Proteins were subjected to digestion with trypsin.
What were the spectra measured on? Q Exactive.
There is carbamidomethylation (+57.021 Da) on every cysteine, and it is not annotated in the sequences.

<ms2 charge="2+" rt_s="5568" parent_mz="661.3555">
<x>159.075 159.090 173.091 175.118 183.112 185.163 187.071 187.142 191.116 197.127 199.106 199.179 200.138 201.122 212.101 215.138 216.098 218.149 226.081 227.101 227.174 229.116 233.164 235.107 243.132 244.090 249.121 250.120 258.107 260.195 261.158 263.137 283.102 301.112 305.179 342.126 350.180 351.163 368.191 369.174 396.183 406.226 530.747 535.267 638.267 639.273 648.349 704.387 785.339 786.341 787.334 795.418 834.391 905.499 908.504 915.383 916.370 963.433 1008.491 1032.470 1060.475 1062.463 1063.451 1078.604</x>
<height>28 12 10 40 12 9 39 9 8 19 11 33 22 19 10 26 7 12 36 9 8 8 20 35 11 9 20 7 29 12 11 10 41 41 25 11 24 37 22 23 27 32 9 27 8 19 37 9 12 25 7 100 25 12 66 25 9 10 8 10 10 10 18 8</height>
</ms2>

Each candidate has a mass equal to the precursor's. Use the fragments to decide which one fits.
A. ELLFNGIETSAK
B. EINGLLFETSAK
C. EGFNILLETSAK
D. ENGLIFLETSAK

Best fit: D
Matched b and y fragment ions: 6 for A, 7 for B, 6 for C and 10 for D.

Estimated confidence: 99%
Fragment assignments: 218.149 [y2 +AK] | 305.179 [y3 +S] | 406.226 [y4 +T] | 535.267 [y5 +E] | 648.349 [y6 +L] | 795.418 [y7 +F] | 908.504 [y8 +I] | 1078.604 [y10 +GL] | 244.090 [b2 +EN] | 301.112 [b3 +G] | 200.138 [y2-18] | 201.122 [y2-17] | 226.081 [b2-18] | 283.102 [b3-18] | 396.183 [b4-18] | 216.098 [a2]